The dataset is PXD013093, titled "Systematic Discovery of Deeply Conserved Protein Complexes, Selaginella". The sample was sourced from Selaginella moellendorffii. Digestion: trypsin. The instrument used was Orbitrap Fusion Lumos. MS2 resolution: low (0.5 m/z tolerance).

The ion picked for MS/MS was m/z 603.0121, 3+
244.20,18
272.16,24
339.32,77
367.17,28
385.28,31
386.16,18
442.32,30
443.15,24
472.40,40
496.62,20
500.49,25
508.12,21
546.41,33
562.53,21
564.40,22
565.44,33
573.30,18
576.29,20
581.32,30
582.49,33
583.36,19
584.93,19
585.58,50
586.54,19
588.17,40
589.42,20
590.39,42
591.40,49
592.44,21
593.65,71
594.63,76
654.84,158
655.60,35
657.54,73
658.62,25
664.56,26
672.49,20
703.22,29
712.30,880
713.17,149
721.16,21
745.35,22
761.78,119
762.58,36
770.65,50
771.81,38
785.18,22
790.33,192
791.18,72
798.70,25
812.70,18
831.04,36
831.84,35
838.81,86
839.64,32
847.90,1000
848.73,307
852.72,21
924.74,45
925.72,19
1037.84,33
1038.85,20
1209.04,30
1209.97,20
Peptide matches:
  IN(+0.98)GVDVPLDIIGKPLDK (moderate)
Measured neutral mass: 1806.014 Da
Labelled peaks: 472.40 is y4, 657.54 is y6, 770.65 is y7, 442.32 is y8++, 1209.04 is y11, 654.84 is y12++, 712.30 is y13++, 761.78 is y14++, 790.33 is y15++, 847.90 is y16++, 385.28 is b4, 924.74 is b9, 1037.84 is b10, 831.04 is b16++, 838.81 is y16-H2O++, 658.62 is y6 isotope, 925.72 is b9 isotope, 1038.85 is b10 isotope, 1209.97 is y11 isotope